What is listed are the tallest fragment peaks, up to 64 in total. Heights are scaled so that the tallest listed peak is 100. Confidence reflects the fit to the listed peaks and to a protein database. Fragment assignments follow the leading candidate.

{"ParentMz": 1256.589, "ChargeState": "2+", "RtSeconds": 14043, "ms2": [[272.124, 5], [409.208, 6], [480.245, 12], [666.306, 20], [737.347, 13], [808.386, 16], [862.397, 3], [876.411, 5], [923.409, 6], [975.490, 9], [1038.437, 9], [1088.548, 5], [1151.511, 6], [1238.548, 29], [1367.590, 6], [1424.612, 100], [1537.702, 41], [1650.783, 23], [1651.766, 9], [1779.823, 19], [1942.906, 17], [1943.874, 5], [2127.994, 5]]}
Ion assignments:
409.208  y3 +FDK
480.245  y4 +A
666.306  y6 +GE
737.347  y7 +A
808.386  y8 +A
923.409  y9 +D
1038.437  y10 +D
1151.511  y11 +L
1238.548  y12 +S
1367.590  y13 +E
1424.612  y14 +G
1537.702  y15 +L
1650.783  y16 +L
1779.823  y17 +E
1942.906  y18 +Y
2127.994  y20 +GQ
272.124  b3 +VDG
862.397  b8
975.490  b9 +L
1088.548  b10 +L
Proposed peptides:
1. VDGIGQYELLGESLDDAAGEAFDK [0.99]
Modified residues: none; Formula: C109H166N26O42; Calculated monoisotopic mass: 2511.1653 Da; Intensity explained: 95%; Backbone bonds with an ion: 17 of 23; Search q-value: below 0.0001; Source protein: tRNA N6-adenosine threonylcarbamoyltransferase (tsaD, Q88QU6)

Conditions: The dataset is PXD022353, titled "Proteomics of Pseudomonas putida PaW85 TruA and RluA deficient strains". The sample material stems from Pseudomonas putida KT2440. Sample details: strain: PaW85 (KT2440 isogenic); material: whole cells; genotype: wild type; medium: M9 glucose + casamino acids; time: mid-log phase. Proteolytic enzyme: trypsin. The peptides were measured on LTQ Orbitrap XL.